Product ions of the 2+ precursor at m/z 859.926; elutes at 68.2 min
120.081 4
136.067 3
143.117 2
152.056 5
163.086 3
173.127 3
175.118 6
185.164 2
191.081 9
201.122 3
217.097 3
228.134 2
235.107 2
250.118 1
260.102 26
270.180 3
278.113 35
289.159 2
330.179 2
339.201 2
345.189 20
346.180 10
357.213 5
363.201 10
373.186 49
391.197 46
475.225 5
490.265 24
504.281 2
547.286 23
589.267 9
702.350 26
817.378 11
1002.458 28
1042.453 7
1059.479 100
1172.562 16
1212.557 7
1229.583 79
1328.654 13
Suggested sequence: (carb)-FSLVGIGGQDLNEGNR [0.90]
Mods: carbamylation on the N-terminus; Chemical formula: C72H115N23O26; Calculated monoisotopic mass: 1717.8384 Da; Matched intensity: 93%; Bond coverage: 14 of 15; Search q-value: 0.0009
Peak labels: Imm-F at 120.081; a1 at 163.086; internal SL-CO at 173.127; y1 at 175.118; b1 at 191.081; internal SL at 201.122; internal LN at 228.134; a2 at 250.118; b2-H2O at 260.102; internal LVG at 270.180; b2 at 278.113; y2 at 289.159; y3 at 346.180; internal SLVG at 357.213; a3 at 363.201; b3-H2O at 373.186; b3 at 391.197; y4 at 475.225; b4 at 490.265; b5 at 547.286; y5 at 589.267; y6 at 702.350; y7 at 817.378; y9 at 1002.458; y10-NH3 at 1042.453; y10 at 1059.479; y11 at 1172.562; y12-NH3 at 1212.557; y12 at 1229.583; y13 at 1328.654

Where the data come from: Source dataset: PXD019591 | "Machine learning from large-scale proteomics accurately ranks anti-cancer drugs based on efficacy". The sample derives from Homo sapiens. Sample details: material: cancer cell line. The enzyme used for digestion was trypsin. Measured on Q Exactive Plus.